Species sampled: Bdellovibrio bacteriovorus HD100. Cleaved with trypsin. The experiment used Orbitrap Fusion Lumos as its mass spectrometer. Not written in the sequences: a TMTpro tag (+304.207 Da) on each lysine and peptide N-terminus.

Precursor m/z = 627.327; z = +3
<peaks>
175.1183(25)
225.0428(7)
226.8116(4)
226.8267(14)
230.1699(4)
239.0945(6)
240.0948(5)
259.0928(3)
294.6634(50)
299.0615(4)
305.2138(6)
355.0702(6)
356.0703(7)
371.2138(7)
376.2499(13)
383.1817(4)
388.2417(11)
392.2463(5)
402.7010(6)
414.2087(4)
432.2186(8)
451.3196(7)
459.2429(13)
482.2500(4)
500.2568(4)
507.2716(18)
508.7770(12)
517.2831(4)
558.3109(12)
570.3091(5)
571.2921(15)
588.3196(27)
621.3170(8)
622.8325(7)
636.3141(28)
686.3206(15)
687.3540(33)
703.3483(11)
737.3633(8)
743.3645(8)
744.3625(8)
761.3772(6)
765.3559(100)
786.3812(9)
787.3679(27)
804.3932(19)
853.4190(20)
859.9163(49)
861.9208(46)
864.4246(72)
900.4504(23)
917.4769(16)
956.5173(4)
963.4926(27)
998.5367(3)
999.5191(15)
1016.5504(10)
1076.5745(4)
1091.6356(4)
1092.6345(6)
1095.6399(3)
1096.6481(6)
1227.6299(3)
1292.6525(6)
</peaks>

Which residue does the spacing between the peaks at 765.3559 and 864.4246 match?
The peaks are 99.0687 apart, matching valine (V) with residue mass 99.0684.

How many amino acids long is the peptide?
Length: 14 residues.

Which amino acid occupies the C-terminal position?
Arginine, i.e. R.

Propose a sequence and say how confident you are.
SDEEVVLTDAEGRR, probability 0.99

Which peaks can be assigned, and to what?
y1: 175.1183
EE internal: 259.0928
y5^2+: 294.6634
tag ion: 305.2138
y3-NH3: 371.2138
y3: 388.2417
b1: 392.2463
y7^2+: 402.7010
AEGR internal: 414.2087
y8^2+: 459.2429
y4-NH3: 500.2568
b2: 507.2716
y9^2+: 508.7770
y4: 517.2831
y10^2+: 558.3109
y5-H2O: 570.3091
y5-NH3: 571.2921
y5: 588.3196
parent-H2O^3+: 621.3170
y11^2+: 622.8325
b3: 636.3141
y6-NH3: 686.3206
y12^2+: 687.3540
y6: 703.3483
a4: 737.3633
b4: 765.3559
y7-H2O: 786.3812
y7-NH3: 787.3679
y7: 804.3932
b5: 864.4246
y8-NH3: 900.4504
y8: 917.4769
b6: 963.4926
y9-H2O: 998.5367
y9-NH3: 999.5191
y9: 1016.5504
b7: 1076.5745
y11-NH3: 1227.6299
b9: 1292.6525

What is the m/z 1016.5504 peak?
At m/z 1016.5504: y9, corresponding to the last 9 residues (VLTDAEGRR), charge 1+.